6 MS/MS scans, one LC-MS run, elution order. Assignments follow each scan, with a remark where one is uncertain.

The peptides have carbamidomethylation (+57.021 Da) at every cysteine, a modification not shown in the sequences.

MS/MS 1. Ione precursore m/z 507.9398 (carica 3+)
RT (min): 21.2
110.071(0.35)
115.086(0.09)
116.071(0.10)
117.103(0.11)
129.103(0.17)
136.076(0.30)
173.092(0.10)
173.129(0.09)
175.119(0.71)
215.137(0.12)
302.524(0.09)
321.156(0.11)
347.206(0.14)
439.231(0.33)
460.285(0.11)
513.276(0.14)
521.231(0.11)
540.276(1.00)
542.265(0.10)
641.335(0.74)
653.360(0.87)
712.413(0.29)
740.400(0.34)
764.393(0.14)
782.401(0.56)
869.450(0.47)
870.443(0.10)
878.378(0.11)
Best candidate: VQREQVEITTYR (very high)
Fragment matches: immonium Y (136.076), y1+ (175.119), int. IT (215.137), y2-NH3+ (321.156), y3+ (439.231), b4+ (513.276), y4+ (540.276), int. QREQ (542.265), b5+ (641.335), y5+ (653.360), a6+ (712.413), b6+ (740.400), y6-H2O+ (764.393), y6+ (782.401), b7+ (869.450)

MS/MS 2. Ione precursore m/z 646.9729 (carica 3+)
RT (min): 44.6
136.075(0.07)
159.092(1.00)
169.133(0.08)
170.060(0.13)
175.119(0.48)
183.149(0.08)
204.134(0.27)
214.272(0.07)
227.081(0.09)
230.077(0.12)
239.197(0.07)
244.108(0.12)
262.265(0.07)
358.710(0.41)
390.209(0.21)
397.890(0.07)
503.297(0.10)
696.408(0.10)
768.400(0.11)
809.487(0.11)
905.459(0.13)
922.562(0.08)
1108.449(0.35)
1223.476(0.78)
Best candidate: WGMDFAREDDGRISQR (high)
Fragment matches: immonium W (159.092), y1+ (175.119), b2+ (244.108), y6++ (358.710), y3+ (390.209), y4+ (503.297), b9+ (1108.449), b10+ (1223.476)

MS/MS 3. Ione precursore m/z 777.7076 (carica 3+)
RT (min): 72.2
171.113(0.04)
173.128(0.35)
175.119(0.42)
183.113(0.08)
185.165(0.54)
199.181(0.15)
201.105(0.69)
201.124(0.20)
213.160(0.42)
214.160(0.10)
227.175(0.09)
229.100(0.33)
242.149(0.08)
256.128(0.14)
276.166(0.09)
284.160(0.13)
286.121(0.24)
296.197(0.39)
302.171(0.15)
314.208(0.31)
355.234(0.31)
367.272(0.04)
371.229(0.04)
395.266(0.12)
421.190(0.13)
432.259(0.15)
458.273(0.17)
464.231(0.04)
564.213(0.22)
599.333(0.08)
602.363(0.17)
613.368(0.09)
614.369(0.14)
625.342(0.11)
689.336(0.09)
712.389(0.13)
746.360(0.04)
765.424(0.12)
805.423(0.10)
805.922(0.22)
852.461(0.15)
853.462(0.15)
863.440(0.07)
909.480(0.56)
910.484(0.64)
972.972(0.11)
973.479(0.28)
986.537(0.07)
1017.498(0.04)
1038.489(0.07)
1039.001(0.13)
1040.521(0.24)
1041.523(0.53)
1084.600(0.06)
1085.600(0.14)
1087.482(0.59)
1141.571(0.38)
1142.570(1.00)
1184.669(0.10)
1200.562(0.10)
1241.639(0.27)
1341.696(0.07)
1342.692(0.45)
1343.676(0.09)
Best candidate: SAPMGYDWPEGIEERPVLER (high)
Fragment matches: y1+ (175.119), b3+ (256.128), y10++ (599.333), y5+ (613.368), y12++ (712.389), y13++ (805.423), y16++ (972.972), y17++ (1038.489)
Likely also present: LLQLPEDWQQER, 2+, precursor 777.90. Ions: b2+ (227.175), b3+ (355.234), y5+ (746.360), y8+ (1087.482), y9+ (1200.562)

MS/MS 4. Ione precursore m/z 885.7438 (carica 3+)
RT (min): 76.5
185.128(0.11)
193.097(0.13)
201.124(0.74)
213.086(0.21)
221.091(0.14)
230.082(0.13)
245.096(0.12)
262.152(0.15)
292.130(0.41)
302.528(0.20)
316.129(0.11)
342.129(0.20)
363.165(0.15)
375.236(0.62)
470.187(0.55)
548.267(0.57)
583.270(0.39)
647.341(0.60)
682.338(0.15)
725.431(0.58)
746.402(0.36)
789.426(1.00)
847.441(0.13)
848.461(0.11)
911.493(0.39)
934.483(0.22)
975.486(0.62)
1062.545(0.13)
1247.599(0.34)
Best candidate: DLPDEQIVYM(ox)STGSQGEPM(ox)AVLSR (low)
Fragment matches: a2+ (201.124), y2+ (262.152), int. PM(ox)A (316.129), int. PDE (342.129), y3+ (375.236), int. PDEQ (470.187), int. PDEQI (583.270), int. PDEQIV (682.338), y7-CH4SO+ (725.431), y7+ (789.426), y9-CH4SO+ (911.493), y9+ (975.486), y12+ (1247.599)
Likely also present: GYAAIGNVSIIGSSGEDGASTVVGADSAK, 3+, precursor 885.10. Ions: b2+ (221.091), b3+ (292.130), b4+ (363.165), y6+ (548.267), y8+ (746.402), y10+ (934.483), y12+ (1062.545)

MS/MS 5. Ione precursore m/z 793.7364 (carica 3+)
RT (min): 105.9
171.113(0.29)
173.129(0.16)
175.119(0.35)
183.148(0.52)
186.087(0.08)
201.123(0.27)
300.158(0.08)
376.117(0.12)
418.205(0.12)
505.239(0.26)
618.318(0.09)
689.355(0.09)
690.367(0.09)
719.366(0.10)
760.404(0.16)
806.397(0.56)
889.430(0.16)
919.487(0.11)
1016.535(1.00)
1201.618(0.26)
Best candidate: MEDVGLGYLSLGQPLSTLSGGER (high)
Fragment matches: int. GL (171.113), int. LS-CO (173.129), y1+ (175.119), int. GQ (186.087), int. LS (201.123), b3+ (376.117), y4+ (418.205), y5+ (505.239), y6+ (618.318), y7+ (719.366), y8+ (806.397), y9+ (919.487), y10+ (1016.535), y12+ (1201.618)

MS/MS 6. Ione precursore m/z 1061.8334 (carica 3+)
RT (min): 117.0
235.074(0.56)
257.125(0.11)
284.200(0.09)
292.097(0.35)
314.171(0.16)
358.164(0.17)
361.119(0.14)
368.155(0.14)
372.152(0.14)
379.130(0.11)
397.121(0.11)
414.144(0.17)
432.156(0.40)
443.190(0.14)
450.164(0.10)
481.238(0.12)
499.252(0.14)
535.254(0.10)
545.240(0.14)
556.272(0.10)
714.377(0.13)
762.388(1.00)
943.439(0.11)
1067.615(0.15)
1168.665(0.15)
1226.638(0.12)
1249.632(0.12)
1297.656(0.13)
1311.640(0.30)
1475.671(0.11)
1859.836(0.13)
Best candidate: SM(ox)GSALGTDDGWQTVWSLLERDPASNAFR (low)
Fragment matches: b2+ (235.074), b3+ (292.097), b4-H2O+ (361.119), b4+ (379.130), b5-H2O+ (432.156), b5+ (450.164), b6-CH4SO+ (499.252), b6-H2O+ (545.240), b7-CH4SO+ (556.272), y7+ (762.388)

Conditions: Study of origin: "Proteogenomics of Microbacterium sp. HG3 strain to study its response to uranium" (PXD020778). The sample derives from Microbacterium sp. Experimental condition: strain: HG3. Protein cleavage by trypsin. The measurements were made on Q Exactive HF.